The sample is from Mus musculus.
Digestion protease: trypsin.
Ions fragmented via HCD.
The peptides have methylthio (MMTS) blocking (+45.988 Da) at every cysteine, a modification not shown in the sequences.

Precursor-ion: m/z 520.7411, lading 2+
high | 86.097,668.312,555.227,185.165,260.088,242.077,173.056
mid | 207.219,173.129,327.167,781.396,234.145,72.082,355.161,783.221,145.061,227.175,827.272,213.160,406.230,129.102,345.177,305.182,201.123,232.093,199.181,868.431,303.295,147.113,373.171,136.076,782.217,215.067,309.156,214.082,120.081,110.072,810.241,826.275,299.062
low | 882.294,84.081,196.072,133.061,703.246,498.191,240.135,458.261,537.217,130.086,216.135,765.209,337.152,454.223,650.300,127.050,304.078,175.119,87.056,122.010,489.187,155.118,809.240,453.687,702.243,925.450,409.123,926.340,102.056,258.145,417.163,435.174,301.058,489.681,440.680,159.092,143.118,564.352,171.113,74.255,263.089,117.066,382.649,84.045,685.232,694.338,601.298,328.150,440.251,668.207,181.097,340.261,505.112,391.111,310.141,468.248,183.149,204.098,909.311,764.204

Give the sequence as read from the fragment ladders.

With m/z 520.7411 and charge 2+, the precursor has a neutral mass of 1039.468 Da.

The y ladder begins at 19.018 (water plus a proton) and is read from the C-terminus:
y1 147.113: +128.095 = K
y2 234.145: +87.032 = S
y3 305.182: +71.037 = A
y4 406.230: +101.048 = T
y5 555.227: +148.997 = C(+45.99)
y6 668.312: +113.085 = L/I
y7 781.396: +113.084 = L/I
y8 868.431: +87.035 = S
y9 925.450: +57.019 = G
The whole peptide (MH+) lies 115.02 above the last y ion, matching possibly D

b ions read from the N-terminal end; the starting point is a proton (1.007):
b2 173.056: +172.049 = a gap that may be D + G (this step gives no order)
b3 260.088: +87.032 = S
b4 373.171: +113.083 = L/I

Together the steps give [115.02]GSLLCTASK, with each open stretch written as its mass. I and L are not distinguished.

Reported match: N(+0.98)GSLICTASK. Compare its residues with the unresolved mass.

N(+0.98) weighs 115.027, for the gap of 115.02.
Total: 1039.468 Da calculated, 1039.468 Da from the precursor.

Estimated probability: 99%
Annotation: imm K-NH3 84.081, imm L/I 86.097, y1-H2O 129.102, y1-NH3 130.086, a2 145.061, y1 147.113, b2 173.056, int SL-CO 173.129, int LI-CO 199.181, int SL 201.123, y2-H2O 216.135, int LI 227.175, a3 232.093, y2 234.145, int GSL-H2O 240.135, b3-H2O 242.077, int GSL 258.145, b3 260.088, int IC 263.089, y3 305.182, a4 345.177, b4-H2O 355.161, b4 373.171, y4 406.230, int CTAS 409.123, int ICTA 435.174, y9-H2O++ 454.223, b5-H2O 468.248, y5-H2O 537.217, y5 555.227, y6-H2O 650.300, y6 668.312, y7 781.396, y8 868.431, y9 925.450